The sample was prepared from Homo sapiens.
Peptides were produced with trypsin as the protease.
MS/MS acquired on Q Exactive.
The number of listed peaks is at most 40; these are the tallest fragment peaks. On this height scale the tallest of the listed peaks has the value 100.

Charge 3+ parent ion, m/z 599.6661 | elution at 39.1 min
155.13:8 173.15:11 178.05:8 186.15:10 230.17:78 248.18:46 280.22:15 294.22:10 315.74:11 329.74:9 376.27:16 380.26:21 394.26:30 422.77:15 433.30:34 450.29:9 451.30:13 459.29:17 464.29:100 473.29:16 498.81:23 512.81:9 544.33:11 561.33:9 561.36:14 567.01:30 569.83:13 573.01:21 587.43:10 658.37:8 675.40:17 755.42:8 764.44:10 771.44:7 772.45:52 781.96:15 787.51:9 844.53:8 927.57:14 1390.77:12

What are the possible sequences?
(+229.16)-K(+229.16)AEGT(+79.97)PNQGK(+229.16)
How sure: secure, 99%

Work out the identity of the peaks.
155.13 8 unassigned
173.15 11 unassigned
178.05 8 unassigned
186.15 10 unassigned
230.17 78 cleaved tag
248.18 46 unassigned
280.22 15 unassigned
294.22 10 b(1)++
315.74 11 unassigned
329.74 9 b(2)++
376.27 16 y(1)
380.26 21 unassigned
394.26 30 b(3)++
422.77 15 b(4)++
433.30 34 y(2)
450.29 9 unassigned
451.30 13 unassigned
459.29 17 unassigned
464.29 100 b(5)-H3PO4++
473.29 16 unassigned
498.81 23 unassigned
512.81 9 b(6)-H3PO4++
544.33 11 y(3)-NH3
561.33 9 unassigned
561.36 14 y(3)
567.01 30 precursor-H3PO4+++
569.83 13 b(7)-H3PO4++
573.01 21 unassigned
587.43 10 b(1)
658.37 8 y(4)-NH3
675.40 17 y(4)
755.42 8 y(5)-NH3
764.44 10 unassigned
771.44 7 unassigned
772.45 52 y(5)
781.96 15 unassigned
787.51 9 b(3)
844.53 8 b(4)
927.57 14 b(5)-H3PO4
1390.77 12 unassigned

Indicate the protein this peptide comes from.
Ribosome-binding protein 1 (RRBP1, Q9P2E9), residues 221 to 230.